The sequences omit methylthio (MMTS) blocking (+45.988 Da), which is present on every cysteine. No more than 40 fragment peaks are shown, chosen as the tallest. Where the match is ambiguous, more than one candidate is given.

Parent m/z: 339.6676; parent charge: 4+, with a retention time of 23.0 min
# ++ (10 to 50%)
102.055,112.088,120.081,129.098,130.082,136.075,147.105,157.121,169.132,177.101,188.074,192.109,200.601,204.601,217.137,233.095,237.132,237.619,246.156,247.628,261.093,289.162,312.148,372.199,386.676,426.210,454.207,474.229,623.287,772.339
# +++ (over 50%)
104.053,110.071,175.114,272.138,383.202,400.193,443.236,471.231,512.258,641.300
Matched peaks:
| m/z | ion |
|---|---|
| 102.055 | Imm-E |
| 104.053 | Imm-M |
| 110.071 | Imm-H |
| 112.088 | Imm-R-NH3 |
| 192.109 | y3++ |
| 200.601 | b3++ |
| 246.156 | y2 |
| 247.628 | y4-H2O++ |
| 272.138 | b2 |
| 312.148 | y5-H2O++ |
| 372.199 | a3 |
| 386.676 | y6++ |
| 400.193 | b3 |
| 443.236 | a4 |
| 454.207 | b4-NH3 |
| 471.231 | b4 |
| 512.258 | y4 |
| 623.287 | y5-H2O |
| 641.300 | y5 |
| 772.339 | y6 |
Peptide: RDQALMEEHAR
Confidence in the match: high, 99%
Mods: none
Calculated monoisotopic mass: 1354.6412 Da
Precursor mass error: +0.1 ppm
Explained intensity: 59%
Protein: Alpha-actinin-1 (ACTN1, P05094)
Residues: 615-625
Protein's organism: Gallus gallus
Neutral mass: 1354.641 Da
Stretches of unproven order: R1-D2, A10-R11

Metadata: The sample derives from Gallus gallus. Spleen homogenized in SDS buffer, FASP digestion with trypsin/LysC after TCEP reduction and MMTS alkylation; nanoAcquity UPLC RP-18 160 min gradient, Q Exactive, data-dependent top-12 MS/MS, label-free quantification. The sample: strain: specific-pathogen-free White Leghorn; material: spleen; time: 4 days post-infection. enzyme=trypsin. Note that the instrument was Q Exactive.